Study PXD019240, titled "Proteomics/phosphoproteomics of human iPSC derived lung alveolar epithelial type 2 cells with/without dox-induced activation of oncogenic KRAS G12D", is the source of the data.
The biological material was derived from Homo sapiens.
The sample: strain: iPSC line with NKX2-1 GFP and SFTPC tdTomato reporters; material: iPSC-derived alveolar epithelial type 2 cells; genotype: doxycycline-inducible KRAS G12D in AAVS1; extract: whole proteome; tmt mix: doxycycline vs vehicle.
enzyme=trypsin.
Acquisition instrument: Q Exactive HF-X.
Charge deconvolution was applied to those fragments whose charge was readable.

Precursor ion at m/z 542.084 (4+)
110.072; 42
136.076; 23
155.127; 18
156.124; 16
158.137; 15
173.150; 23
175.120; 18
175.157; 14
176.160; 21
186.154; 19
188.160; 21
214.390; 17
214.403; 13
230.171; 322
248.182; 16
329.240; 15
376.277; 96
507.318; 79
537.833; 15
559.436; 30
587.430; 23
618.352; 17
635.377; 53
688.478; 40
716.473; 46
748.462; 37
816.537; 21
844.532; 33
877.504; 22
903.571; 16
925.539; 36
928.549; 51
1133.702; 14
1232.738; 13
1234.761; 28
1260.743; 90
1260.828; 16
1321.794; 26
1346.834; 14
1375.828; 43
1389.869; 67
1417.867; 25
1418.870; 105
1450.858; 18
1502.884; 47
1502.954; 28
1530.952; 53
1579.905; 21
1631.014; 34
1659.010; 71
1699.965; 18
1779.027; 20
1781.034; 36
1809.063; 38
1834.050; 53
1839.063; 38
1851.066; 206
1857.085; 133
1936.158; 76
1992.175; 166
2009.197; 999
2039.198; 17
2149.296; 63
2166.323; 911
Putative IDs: {"(tmt)-K(tmt)EQSK(tmt)ELQMK(tmt)": 0.99}
Modified residues: a TMT 6/10/11-plex tag on the N-terminus, a TMT 6/10/11-plex tag on K1, a TMT 6/10/11-plex tag on K5 and a TMT 6/10/11-plex tag on K10
Backbone bonds with an ion: 9 of 9
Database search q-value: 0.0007
From protein: Protein FAM50A (FAM50A, Q14320)
Organism: Homo sapiens
Neutral mass: 2164.307 Da
Annotation: 376.28 = y1 +K(tmt), 507.32 = y2 +M, 635.38 = y3 +Q, 748.46 = y4 +L, 877.50 = y5 +E, 1234.76 = y6 +K(tmt), 1321.79 = y7 +S, 587.43 = b1 +(tmt)-K(tmt), 716.47 = b2 +E, 844.53 = b3 +Q, 1417.87 = b6 +SK(tmt)E, 1530.95 = b7 +L, 1659.01 = b8 +Q, 618.35 = y3-NH3, 559.44 = a1, 688.48 = a2, 816.54 = a3, 1389.87 = a6, 1502.95 = a7, 1631.01 = a8, 537.83 = precursor-NH3++++, 230.17 = tag ion